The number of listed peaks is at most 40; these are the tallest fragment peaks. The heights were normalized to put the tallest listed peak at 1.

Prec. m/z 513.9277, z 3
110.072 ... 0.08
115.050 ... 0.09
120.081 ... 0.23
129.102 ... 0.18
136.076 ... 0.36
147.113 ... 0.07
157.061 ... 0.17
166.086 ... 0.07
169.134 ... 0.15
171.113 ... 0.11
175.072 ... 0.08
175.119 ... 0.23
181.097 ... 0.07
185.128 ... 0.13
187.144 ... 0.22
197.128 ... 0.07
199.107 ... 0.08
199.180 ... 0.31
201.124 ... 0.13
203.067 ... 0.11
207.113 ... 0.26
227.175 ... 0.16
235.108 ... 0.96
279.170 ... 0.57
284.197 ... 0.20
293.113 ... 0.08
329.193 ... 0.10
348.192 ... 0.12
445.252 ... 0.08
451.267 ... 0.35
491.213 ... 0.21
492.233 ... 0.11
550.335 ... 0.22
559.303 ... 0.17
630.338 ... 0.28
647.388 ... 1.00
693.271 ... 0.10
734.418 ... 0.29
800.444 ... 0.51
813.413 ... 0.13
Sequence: SDPTYEISPVYLR (confidence 0.99)
PTMs: none; Error: -0.3 ppm; Intensity explained: 33%; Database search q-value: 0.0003; Protein: Metalloendopeptidase (NEMVEDRAFT_v1g98917, A7RZN5); Position in protein: 154-166; Organism: Nematostella vectensis; Precursor neutral mass: 1538.761 Da
Identified fragments: 647.388 (y5), 136.076 (immonium Y), 451.267 (y3), 734.418 (y6), 175.119 (y1), 550.335 (y4), 491.213 (int(PTYE)), 203.067 (b2), 693.271 (b6), 175.072 (a2)

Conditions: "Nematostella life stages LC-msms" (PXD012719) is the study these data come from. The sample is from Nematostella vectensis. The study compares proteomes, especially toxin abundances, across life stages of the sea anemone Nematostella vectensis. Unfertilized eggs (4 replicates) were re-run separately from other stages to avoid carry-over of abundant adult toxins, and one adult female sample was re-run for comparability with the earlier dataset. The enzyme used for digestion was trypsin. MS/MS acquired on Q Exactive. Fragments with a clear isotope pattern were recalculated as singly charged ions.